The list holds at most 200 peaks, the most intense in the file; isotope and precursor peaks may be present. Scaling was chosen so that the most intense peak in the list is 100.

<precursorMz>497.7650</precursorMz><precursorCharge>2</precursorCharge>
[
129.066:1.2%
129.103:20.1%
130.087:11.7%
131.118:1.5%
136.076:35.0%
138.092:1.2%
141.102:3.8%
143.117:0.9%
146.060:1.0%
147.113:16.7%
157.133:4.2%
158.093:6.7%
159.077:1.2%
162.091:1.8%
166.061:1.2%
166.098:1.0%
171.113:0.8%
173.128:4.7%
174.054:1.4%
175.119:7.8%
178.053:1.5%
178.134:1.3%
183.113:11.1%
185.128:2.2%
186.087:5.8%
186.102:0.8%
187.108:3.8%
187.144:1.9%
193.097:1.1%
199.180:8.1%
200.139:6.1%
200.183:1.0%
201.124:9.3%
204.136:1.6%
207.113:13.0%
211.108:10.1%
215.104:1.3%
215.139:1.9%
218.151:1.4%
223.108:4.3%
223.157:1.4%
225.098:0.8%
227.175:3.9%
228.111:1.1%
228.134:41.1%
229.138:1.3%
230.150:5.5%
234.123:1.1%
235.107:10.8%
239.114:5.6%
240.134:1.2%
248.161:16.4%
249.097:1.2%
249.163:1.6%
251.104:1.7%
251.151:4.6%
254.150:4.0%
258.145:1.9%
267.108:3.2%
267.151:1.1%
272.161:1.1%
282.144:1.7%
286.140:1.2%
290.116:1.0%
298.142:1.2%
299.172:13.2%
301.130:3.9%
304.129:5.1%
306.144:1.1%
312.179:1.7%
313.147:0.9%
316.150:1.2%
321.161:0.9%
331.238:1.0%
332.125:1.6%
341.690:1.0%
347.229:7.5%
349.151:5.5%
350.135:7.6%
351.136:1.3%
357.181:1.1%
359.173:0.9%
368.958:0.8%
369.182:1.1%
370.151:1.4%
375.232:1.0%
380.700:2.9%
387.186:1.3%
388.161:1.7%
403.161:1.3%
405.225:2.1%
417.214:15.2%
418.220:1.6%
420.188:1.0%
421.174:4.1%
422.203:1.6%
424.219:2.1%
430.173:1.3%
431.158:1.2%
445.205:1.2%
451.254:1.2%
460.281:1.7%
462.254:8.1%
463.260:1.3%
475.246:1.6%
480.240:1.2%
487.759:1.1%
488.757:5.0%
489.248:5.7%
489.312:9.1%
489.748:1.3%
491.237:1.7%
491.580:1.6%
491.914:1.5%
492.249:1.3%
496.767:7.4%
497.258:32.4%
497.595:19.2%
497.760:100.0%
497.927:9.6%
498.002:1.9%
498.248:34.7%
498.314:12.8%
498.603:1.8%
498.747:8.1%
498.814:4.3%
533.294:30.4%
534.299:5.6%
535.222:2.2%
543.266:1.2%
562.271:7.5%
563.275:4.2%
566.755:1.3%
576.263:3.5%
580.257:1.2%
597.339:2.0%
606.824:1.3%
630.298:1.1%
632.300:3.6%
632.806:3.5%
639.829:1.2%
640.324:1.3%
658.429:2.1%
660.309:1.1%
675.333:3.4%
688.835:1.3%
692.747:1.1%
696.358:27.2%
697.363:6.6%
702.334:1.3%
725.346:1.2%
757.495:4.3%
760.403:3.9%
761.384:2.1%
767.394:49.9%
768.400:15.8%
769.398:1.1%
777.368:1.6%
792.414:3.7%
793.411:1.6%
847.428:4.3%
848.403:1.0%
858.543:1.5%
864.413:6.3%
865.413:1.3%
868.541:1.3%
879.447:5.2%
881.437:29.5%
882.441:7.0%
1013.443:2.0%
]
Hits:
- INAYADVTK (0.99)
Mass error: +2.3 ppm | Bonds covered: 8 of 8 | Source protein: Large ribosomal subunit protein uL4 (rpl4, Q54Z69) | Observed mass: 993.515 Da | Residues the ladder does not order: none
Marked peaks: 497.760 is prec++, 767.394 is y7, 228.134 is b2, 136.076 is imm Y, 533.294 is y5, 881.437 is y8, 696.358 is y6, 129.103 is y1-H2O, 147.113 is y1, 248.161 is y2, 768.400 is y7 isotope, 299.172 is b3, 207.113 is internal-AY-CO, 130.087 is y1-NH3, 183.113 is internal-VT-H2O, 235.107 is internal-AY, 211.108 is b2-NH3, 201.124 is internal-VT, 462.254 is y4, 350.135 is internal-YAD, 347.229 is y3, 882.441 is y8 isotope, 158.093 is internal-NA-CO, 697.363 is y6 isotope, 864.413 is y8-NH3, 200.139 is a2, 186.087 is internal-NA, 489.248 is prec-NH3++, 534.299 is y5 isotope, 230.150 is y2-H2O, 349.151 is internal-NAY, 488.757 is prec-H2O++, 173.128 is internal-VT-CO, 421.174 is internal-AYAD, 187.108 is internal-DV-CO, 258.145 is y5-H2O++, 282.144 is b3-NH3, 249.163 is y2 isotope, 865.413 is y8-NH3 isotope, 229.138 is b2 isotope, 387.186 is internal-ADVT, 489.748 is prec-NH3++ isotope, 351.136 is internal-YAD isotope, 463.260 is y4 isotope, 215.104 is internal-DV, 316.150 is internal-DVT, 298.142 is internal-DVT-H2O, 286.140 is internal-ADV, 445.205 is b4-NH3, 769.398 is y7 2nd isotope, 267.151 is y5++, 306.144 is internal-AYA, 420.188 is internal-NAYA

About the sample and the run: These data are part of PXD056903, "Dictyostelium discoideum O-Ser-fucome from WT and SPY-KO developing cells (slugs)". The analysed material came from Dictyostelium discoideum. Sample conditions: strain: AX3; genotype: wild type; treatment: immunoprecipitation with anti-O-Ser-fucose antibody; extract: anti-FOS immunoprecipitate. The sample was digested using trypsin. Fragment spectra were generated by HCD and measured on Q Exactive Plus.